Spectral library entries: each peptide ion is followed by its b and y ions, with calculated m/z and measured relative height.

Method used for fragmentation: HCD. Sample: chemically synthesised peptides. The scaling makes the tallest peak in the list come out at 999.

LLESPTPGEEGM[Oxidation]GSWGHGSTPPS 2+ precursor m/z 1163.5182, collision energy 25
203.103 53 y2
227.175 67 b2
300.155 999 y3
356.218 46 b3
401.203 89 y4
443.250 108 b4
641.350 331 b6
682.315 16 y7
739.337 72 y8
843.347 156 y17 2+
924.467 64 b9
925.416 41 y9
942.397 545 y19 2+
963.420 12 b19 2+
985.913 428 y20 2+
1012.448 13 y10
1013.944 122 b20 2+
1050.434 141 y21 2+
1053.510 84 b10
1062.471 18 b21 2+
1069.470 47 y11
1106.976 12 y22 2+
1110.531 15 b11
1110.997 15 b22 2+
1257.567 19 b12
1273.527 61 y13
1401.620 14 b14
1402.569 41 y14
1685.686 116 y17

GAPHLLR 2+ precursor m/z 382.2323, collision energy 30
129.066 67 b2
175.119 84 y1
226.119 49 b3
269.677 562 y4 2+
288.203 83 y2
318.203 999 y5 2+
353.722 38 y6 2+
363.178 15 b4
401.287 360 y3
476.262 7 b5
538.346 380 y4
635.399 274 y5

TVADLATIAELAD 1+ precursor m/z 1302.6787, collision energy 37
201.123 999 b2
205.082 34 y2
272.160 288 b3
387.187 823 b4
500.271 250 b5
571.309 218 b6
672.356 105 b7

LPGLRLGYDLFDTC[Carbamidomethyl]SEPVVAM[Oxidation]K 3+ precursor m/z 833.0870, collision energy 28
147.113 170 y1
211.144 114 b2
294.148 160 y2
330.691 191 y6 2+
365.185 572 y3
464.254 323 y4
493.277 398 b9 2+
549.819 106 b10 2+
569.268 124 y10 2+
623.353 80 b11 2+
660.375 999 y6
680.867 483 b12 2+
731.390 320 b13 2+
789.417 398 y7
811.406 82 b14 2+
876.450 539 y8
919.443 183 b16 2+
967.969 93 b17 2+
985.547 409 b9
1036.480 251 y9
1098.631 359 b10
1137.528 225 y10
1245.699 198 b11
1252.555 194 y11
1360.726 165 b12
1461.774 88 b13

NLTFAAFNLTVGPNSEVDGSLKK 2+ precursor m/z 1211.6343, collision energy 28
228.134 85 b2
275.208 77 y2
329.182 61 b3
532.345 305 y5
547.287 108 b5
618.325 138 b6
647.372 157 y6
746.441 75 y7
765.393 106 b7
879.436 108 b8
938.494 89 y18 2+
974.013 81 y19 2+
992.520 222 b9
1076.558 150 y10
1093.568 61 b10
1098.071 126 y21 2+
1173.611 267 y11
1192.636 91 b11
1230.632 999 y12
1329.701 227 y13
1430.749 482 y14
1543.833 199 y15
1657.875 186 y16
1804.944 196 y17
1875.981 72 y18
1890.923 63 b18

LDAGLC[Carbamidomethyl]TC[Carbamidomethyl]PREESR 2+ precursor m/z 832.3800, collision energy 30
175.119 40 y1
229.118 27 b2
262.151 201 y2
300.155 8 b3
357.177 38 b4
391.194 39 y3
470.261 8 b5
517.738 7 y8 2+
520.236 23 y4
630.292 5 b6
654.295 6 y10 2+
682.806 17 y11 2+
718.324 999 y12 2+
773.390 10 y6
775.838 16 y13 2+
1273.566 8 b11
1402.609 65 b12
1489.641 7 b13

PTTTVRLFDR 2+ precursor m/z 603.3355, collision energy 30
175.119 999 y1
199.108 114 b2
290.146 20 y2
300.155 16 b3
401.203 22 b4
403.238 16 y6 2+
437.214 20 y3
504.285 18 y8 2+
550.298 130 y4
554.809 60 y9 2+
656.373 48 b6
916.525 16 b8
1031.552 808 b9

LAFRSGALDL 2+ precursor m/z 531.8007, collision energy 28
132.102 352 y1
185.128 289 b2
247.129 724 y2
332.197 7 b3
352.198 49 b7 2+
360.213 38 y3
408.740 21 b8 2+
431.250 6 y4
466.253 251 b9 2+
475.259 9 y9 2+
488.298 78 b4
575.330 32 b5
632.352 92 b6
703.389 592 b7
731.405 66 y7
816.473 999 b8
878.473 473 y8
931.500 927 b9
949.510 227 y9

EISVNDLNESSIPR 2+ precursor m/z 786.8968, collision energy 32
175.119 136 y1
243.134 236 b2
272.172 930 y2
330.166 128 b3
385.256 105 y3
429.234 27 b4
472.288 144 y4
543.277 64 b5
559.320 335 y5
658.304 30 b6
688.362 250 y6
802.405 615 y7
915.489 444 y8
1014.474 21 b9
1030.516 375 y9
1144.559 999 y10
1243.628 201 y11
1330.660 516 y12

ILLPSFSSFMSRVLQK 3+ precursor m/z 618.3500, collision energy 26
147.113 7 y1
227.175 338 b2
275.171 8 y2
340.259 56 b3
388.255 3 y3
591.819 9 y10 2+
665.353 24 y11 2+
708.869 55 y12 2+
730.457 5 y6
757.395 999 y13 2+
813.937 466 y14 2+
861.497 3 y7
870.479 94 y15 2+
1008.566 7 y8
1095.598 4 y9
1182.630 9 y10

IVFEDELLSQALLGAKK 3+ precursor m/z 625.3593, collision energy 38
147.113 186 y1
213.160 462 b2
275.208 227 y2
346.245 97 y3
360.228 25 b3
403.266 583 y4
458.285 15 y9 2+
489.271 29 b4
514.827 22 y10 2+
516.350 456 y5
571.369 17 y11 2+
604.298 28 b5
629.434 299 y6
693.404 33 y13 2+
700.472 398 y7
733.340 79 b6
828.530 169 y8
831.459 19 y15 2+
846.424 50 b7
915.562 999 y9
1028.646 567 y10
1141.730 205 y11
1270.773 72 y12
1385.800 124 y13
1514.842 33 y14

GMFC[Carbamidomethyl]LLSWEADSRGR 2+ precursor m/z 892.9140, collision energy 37
175.119 301 y1
189.069 282 b2
232.140 238 y2
336.138 427 b3
475.274 999 y4
488.733 38 y8 2+
496.168 287 b4
532.249 143 y9 2+
588.791 118 y10 2+
590.300 86 y5
609.252 195 b5
645.333 149 y11 2+
661.338 162 y6
722.336 64 b6
725.349 192 y12 2+
790.380 116 y7
798.883 195 y13 2+
809.368 42 b7
864.403 41 y14 2+
976.460 193 y8
1063.492 264 y9
1176.576 137 y10
1289.660 31 y11
1449.690 31 y12

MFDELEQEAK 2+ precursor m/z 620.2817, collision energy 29
147.113 77 y1
218.150 78 y2
279.116 211 b2
347.193 64 y3
394.143 144 b3
475.251 122 y4
523.186 54 b4
554.761 38 y9 2+
604.294 231 y5
636.270 15 b5
717.378 261 y6
765.312 5 b6
846.420 236 y7
961.447 999 y8
1022.414 5 b8
1108.516 363 y9

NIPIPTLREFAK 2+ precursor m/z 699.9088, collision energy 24
147.113 11 y1
228.134 114 b2
325.187 38 b3
365.218 5 y3
438.271 18 b4
481.277 111 y8 2+
586.345 999 y10 2+
642.887 12 y11 2+
961.547 223 y8
1034.599 4 b9
1074.631 13 y9
1171.683 300 y10
1252.705 14 b11